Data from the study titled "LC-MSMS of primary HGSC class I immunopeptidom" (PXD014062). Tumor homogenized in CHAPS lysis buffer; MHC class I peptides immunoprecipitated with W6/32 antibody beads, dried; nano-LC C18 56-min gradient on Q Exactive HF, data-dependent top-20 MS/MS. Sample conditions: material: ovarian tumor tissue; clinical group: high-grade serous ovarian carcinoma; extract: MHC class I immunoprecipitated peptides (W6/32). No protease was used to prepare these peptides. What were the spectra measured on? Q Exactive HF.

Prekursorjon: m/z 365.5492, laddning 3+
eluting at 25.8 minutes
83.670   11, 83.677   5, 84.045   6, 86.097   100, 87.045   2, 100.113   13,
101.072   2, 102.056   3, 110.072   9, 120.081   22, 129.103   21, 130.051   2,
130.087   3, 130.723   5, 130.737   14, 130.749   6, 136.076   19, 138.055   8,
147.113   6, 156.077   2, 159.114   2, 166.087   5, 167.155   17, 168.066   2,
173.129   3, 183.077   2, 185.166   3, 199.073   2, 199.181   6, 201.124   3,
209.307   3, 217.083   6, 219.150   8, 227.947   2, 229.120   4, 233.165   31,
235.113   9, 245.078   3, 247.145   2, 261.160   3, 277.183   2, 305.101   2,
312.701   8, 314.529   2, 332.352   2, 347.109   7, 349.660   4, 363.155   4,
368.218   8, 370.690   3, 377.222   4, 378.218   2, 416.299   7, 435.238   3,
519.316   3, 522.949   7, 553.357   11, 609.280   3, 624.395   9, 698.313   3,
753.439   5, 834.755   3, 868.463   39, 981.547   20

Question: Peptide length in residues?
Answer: The peptide has 9 residues.

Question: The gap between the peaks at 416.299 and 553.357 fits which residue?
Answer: The gap comes to 137.058. The residue that fits is histidine (H), residue mass 137.059.

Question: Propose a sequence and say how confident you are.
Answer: {"IIDEAHRLK": "99%"}

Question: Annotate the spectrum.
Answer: 84.045 immonium E-H2O | 86.097 immonium L/I | 102.056 immonium E | 110.072 immonium H | 129.103 y1-H2O+ | 130.087 y1-NH3+ | 147.113 y1+ | 199.181 a2+ | 201.124 ID-CO internal | 217.083 DE-CO internal | 229.120 ID internal | 245.078 DE internal | 277.183 y4++ | 312.701 y5++ | 368.218 y6-H2O++ | 377.222 y6++ | 416.299 y3+ | 553.357 y4+ | 624.395 y5+ | 753.439 y6+ | 868.463 y7+ | 981.547 y8+

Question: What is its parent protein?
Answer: Chromodomain-helicase-DNA-binding protein 6 (CHD6, Q8TD26), residues 596 to 604; the same sequence is also encoded elsewhere (other genes: 2).

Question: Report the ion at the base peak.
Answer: m/z 86.097 corresponds to immonium L/I, i.e. the immonium ion of leucine or isoleucine.